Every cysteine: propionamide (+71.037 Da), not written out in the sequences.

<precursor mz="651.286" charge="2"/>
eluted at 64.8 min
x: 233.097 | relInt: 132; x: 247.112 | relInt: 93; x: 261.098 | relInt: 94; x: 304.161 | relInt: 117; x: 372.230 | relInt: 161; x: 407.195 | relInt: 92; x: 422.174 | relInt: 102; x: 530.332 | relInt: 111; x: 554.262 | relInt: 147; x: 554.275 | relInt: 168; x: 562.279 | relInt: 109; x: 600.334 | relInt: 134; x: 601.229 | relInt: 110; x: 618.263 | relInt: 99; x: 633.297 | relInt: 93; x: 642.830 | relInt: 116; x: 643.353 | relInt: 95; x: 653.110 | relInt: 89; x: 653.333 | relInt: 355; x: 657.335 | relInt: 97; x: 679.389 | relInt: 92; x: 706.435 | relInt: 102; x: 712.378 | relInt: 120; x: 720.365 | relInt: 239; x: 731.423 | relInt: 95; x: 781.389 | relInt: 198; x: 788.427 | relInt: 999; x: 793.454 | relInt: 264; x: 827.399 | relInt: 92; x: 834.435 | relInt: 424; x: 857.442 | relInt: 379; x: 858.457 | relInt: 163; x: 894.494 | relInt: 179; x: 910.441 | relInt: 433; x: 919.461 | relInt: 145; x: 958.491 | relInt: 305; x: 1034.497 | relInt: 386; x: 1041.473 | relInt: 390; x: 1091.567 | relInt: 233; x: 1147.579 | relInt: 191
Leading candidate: MEMEQVFEMK
Probability: 0.99
PTMs: none; Molecular formula: C55H88N12O18S3; Backbone bonds with an ion: 6 of 9; Organism: Homo sapiens; Precursor neutral mass: 1300.557 Da; Peptide ends: one end was not made by the enzyme; Residues whose order the peaks leave open: M1-E2, E8-K10
Annotation: y7+ = 910.441 | y8+ = 1041.473 | y5+ = 653.333 | y6+ = 781.389 | y4+ = 554.262 | a2+ = 233.097 | y3+ = 407.195

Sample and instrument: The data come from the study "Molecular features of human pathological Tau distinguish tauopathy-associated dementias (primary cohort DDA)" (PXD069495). organism=Homo sapiens. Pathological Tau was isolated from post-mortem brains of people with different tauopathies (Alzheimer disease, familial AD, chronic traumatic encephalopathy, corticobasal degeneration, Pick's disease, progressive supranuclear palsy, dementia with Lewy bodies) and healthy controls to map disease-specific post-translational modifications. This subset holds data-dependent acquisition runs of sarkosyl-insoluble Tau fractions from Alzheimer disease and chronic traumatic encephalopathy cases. Sample conditions: material: cerebral cortex; clinical group: chronic traumatic encephalopathy; extract: sarkosyl-insoluble fraction. Digestion enzyme: trypsin. Which instrument? timsTOF Pro.